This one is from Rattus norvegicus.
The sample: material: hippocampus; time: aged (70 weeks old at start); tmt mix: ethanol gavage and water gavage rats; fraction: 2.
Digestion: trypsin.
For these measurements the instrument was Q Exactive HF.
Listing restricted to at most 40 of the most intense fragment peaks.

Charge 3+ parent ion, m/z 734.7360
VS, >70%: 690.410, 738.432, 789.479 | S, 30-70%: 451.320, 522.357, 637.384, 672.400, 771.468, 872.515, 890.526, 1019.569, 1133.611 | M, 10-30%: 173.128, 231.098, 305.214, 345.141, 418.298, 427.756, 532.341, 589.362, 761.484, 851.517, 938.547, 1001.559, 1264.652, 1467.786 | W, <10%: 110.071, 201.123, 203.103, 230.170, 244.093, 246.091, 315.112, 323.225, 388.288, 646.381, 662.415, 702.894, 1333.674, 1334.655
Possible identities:
  (tmtpro)-INGTVTENMSLTDAK(tmtpro) (prob. 99%)
Monoisotopic mass: 2201.1859 Da
Bond coverage: 14 of 14
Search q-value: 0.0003
Taxon: Rattus norvegicus
Neutral mass: 2201.186 Da
Peak annotations: y1 at 451.32, y2 at 522.36, y3 at 637.38, y4 at 738.43, y5 at 851.52, y6 at 938.55, b1 at 418.30, b2 at 532.34, b3 at 589.36, b4 at 690.41, b5 at 789.48, b6 at 890.53, b7 at 1019.57, b8 at 1133.61, b9 at 1264.65, b4-18 at 672.40, b5-18 at 771.47, b6-18 at 872.52, b7-18 at 1001.56, b10-18 at 1333.67, b10-17 at 1334.66, a4 at 662.42, a5 at 761.48, int(TV-28) at 173.13, int(TV) at 201.12, int(TE-28) at 203.10, int(TE) at 231.10, int(EN) at 244.09, int(NM) at 246.09, int(TEN) at 345.14, cleaved tag at 305.21